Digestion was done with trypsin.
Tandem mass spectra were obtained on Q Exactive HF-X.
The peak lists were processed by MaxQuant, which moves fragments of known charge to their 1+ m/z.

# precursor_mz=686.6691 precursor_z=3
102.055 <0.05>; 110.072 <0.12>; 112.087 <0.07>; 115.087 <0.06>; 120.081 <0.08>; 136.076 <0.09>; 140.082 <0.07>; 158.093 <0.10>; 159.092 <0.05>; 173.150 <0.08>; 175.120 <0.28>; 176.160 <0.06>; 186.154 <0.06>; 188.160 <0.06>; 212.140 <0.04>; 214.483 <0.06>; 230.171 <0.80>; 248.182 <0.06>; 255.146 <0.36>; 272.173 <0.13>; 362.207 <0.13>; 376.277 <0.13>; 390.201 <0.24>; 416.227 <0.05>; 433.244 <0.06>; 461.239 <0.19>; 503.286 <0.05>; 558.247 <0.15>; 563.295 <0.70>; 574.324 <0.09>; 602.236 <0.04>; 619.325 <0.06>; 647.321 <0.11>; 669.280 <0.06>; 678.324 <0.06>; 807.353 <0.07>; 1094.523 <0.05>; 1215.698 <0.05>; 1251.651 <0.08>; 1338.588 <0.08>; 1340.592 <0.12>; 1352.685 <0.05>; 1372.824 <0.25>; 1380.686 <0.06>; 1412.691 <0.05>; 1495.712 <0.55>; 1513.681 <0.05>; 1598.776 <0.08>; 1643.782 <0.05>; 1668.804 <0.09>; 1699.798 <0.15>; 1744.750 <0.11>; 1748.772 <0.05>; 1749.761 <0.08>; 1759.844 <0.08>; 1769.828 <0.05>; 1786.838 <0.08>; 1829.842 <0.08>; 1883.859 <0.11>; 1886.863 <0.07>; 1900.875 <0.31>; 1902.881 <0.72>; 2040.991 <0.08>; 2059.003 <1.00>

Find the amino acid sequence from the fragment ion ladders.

Precursor (3+) at m/z 686.6691: neutral mass 2056.985 Da.

The y series goes from the C-terminus, and its starting value is water plus a proton (19.018):
y1 175.120: +156.102 = R
y2 272.173: +97.053 = P
y4 416.227: +144.054 = perhaps G + S (order unknown)
y5 563.295: +147.068 = F
y6 678.324: +115.029 = D
y 1668.804: +990.480 = a gap (residues unknown)
MH+ minus the last y ion: 389.19 = C(+57.02) with the terminal +229.16

From the N-terminus, the b series, with one proton (1.007) as its origin:
b1 390.201: +389.194 = C(+57.02) with the terminal +229.16
b2 461.239: +71.038 = A
b3 647.321: +186.082 = W
b4 807.353: +160.032 = C(+57.02)
b6 1251.651: +444.298 = perhaps K(+229.16) + S (order unknown)
b7 1380.686: +129.035 = E
b8 1495.712: +115.026 = D
b10 1699.798: +204.086 = perhaps F + G (order unknown)
b11 1786.838: +87.040 = S
MH+ less water exceeds the last b ion by 253.14, corresponding to perhaps P + R (order unknown)

The complement of y 416.227 lies 57.02 from b 1699.798: G

Putting the steps together: [TMT6plex]-C[Carbamidomethyl]AWC[Carbamidomethyl]{444.298}EDFGSPR. This is not a full sequence.

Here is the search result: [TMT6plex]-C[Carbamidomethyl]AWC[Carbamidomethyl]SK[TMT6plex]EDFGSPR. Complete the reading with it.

SK[TMT6plex] weighs 444.290, for the gap of 444.298.
Its calculated mass is 2056.986 Da, and the precursor gives 2056.985.

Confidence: 99%
Matched peaks:
ion	m/z
y1	175.120
y2	272.173
y4	416.227
y5	563.295
y6	678.324
y12	1668.804
b1	390.201
b2	461.239
b3	647.321
b4	807.353
b6	1251.651
b7	1380.686
b8	1495.712
b10	1699.798
b11	1786.838
y1-NH3	158.093
y2-NH3	255.146
a1	362.207
a2	433.244
a3	619.325
a7	1352.685
imm E	102.055
imm R-NH3	112.087
imm F	120.081
imm W	159.092
tag ion	230.171